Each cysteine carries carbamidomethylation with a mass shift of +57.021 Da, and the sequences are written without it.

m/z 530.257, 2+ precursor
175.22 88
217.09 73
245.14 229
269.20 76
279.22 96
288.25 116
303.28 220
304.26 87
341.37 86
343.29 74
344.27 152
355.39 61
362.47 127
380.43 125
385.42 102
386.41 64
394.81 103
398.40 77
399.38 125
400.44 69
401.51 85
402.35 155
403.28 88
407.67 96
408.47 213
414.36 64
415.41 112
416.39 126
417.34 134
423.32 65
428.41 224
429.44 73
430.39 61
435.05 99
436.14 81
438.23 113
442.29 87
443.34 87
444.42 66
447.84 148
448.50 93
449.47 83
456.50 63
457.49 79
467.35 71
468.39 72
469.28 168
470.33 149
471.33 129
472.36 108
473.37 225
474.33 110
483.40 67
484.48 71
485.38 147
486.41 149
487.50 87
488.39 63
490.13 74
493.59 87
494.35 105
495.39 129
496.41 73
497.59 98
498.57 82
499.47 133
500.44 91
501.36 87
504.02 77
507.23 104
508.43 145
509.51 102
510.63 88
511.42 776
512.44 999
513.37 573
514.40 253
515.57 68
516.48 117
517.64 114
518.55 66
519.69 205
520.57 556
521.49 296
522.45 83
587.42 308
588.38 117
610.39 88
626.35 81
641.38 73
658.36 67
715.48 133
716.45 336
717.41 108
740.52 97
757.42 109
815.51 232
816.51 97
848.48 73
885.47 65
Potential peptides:
- DEVQN[Deamidated]AVQR: leaning
- DEVQ[Deamidated]NAVQR: doubtful
The peaks do not settle the modification site.
Peak annotations, taking the likeliest candidate: 175.22 = y1; 217.09 = a2; 245.14 = b2; 303.28 = y2; 344.27 = b3; 402.35 = y3; 408.47 = y7 2+; 473.37 = y4; 587.42 = b5; 588.38 = y5; 641.38 = b6-NH3; 658.36 = b6; 716.45 = y6; 717.41 = y6 isotope; 757.42 = b7; 815.51 = y7; 816.51 = y7 isotope; 885.47 = b8

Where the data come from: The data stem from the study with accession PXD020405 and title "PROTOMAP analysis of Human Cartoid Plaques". The material is from Homo sapiens. The sample: material: carotid atherosclerotic plaque tissue; clinical group: carotid atherosclerosis; method: SDS-PAGE in-gel tryptic digest, label-free LC-MS/MS; fraction: gel band 2. The protease here was trypsin. Peptide fragmentation: CID. Fragment masses are of low resolution, good to about 0.5 m/z.